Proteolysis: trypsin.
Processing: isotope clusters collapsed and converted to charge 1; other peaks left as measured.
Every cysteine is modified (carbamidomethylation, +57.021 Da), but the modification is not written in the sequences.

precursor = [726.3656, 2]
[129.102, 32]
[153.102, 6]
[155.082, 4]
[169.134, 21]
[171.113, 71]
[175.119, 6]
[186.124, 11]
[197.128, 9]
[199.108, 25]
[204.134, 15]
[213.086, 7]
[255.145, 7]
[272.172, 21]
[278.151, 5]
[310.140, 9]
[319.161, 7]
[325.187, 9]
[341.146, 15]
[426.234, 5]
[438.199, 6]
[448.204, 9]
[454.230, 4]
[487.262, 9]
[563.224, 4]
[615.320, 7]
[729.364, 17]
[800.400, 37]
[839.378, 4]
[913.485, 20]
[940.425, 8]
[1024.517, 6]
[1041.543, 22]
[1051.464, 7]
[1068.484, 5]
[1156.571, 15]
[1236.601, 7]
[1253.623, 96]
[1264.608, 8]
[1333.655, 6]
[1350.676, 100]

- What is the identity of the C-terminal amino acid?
  The residue is arginine (R).

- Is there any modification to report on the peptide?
  No, none to report.

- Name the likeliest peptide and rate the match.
  TPPDQLANQSQPR, 0.99

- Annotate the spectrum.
  a2+ = 171.113, y1+ = 175.119, b2+ = 199.108, int(PD) = 213.086, y2-NH3+ = 255.145, y2+ = 272.172, b3-H2O+ = 278.151, int(PPD) = 310.140, int(PDQ) = 341.146, int(PPDQ) = 438.199, int(PDQL) = 454.230, y4+ = 487.262, y5+ = 615.320, y6+ = 729.364, y7+ = 800.400, y8+ = 913.485, y9-NH3+ = 1024.517, y9+ = 1041.543, y10+ = 1156.571, y11-NH3+ = 1236.601, y11+ = 1253.623, y12-NH3+ = 1333.655, y12+ = 1350.676

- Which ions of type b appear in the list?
  b2.

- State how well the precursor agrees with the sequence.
  Theory gives m/z 726.3655; the error is then +0.1 ppm.

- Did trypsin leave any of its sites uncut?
  There are none.

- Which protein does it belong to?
  Uncharacterized protein LOC118262596 (LOC118262596, A0A9R0CUS2, Spodoptera frugiperda), residues 286 to 298; number of other genes with the same peptide: 1.